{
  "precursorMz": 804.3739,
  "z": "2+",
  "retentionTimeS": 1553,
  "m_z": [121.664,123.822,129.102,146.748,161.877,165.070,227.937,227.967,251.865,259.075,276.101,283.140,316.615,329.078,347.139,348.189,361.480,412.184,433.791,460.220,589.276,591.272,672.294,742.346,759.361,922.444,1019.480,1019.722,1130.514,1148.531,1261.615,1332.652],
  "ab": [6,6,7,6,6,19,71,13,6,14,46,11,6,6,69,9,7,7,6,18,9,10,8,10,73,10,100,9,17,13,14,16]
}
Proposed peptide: M(+15.99)QALEPYPANENSK (firm)
Modified residues: oxidation on M1
Elemental formula: C68H106N18O25S
Theoretical neutral mass: 1606.7297 Da
Matched intensity: 72%
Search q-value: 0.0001
Precursor neutral mass: 1606.733 Da
Residues whose order the peaks leave open: M1-Q2, P8-A9, N10-E11, N12-K14
Labelled peaks: 129.102 (y1-H2O); 259.075 (b2-NH3); 276.101 (b2); 283.140 (b3-CH4SO); 347.139 (b3); 348.189 (y3); 412.184 (int. PANE); 460.220 (b4); 589.276 (b5); 591.272 (y5); 742.346 (y7-NH3); 759.361 (y7); 922.444 (y8); 1019.480 (y9); 1130.514 (y10-H2O); 1148.531 (y10); 1261.615 (y11); 1332.652 (y12)

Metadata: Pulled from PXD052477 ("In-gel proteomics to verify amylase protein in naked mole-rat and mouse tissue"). The study's record names Mus musculus and Heterocephalus glaber. Recorded for this sample: extract: in-gel tryptic digest. Protein cleavage by trypsin. The spectra come from Orbitrap Exploris 480, and fragmentation was by HCD.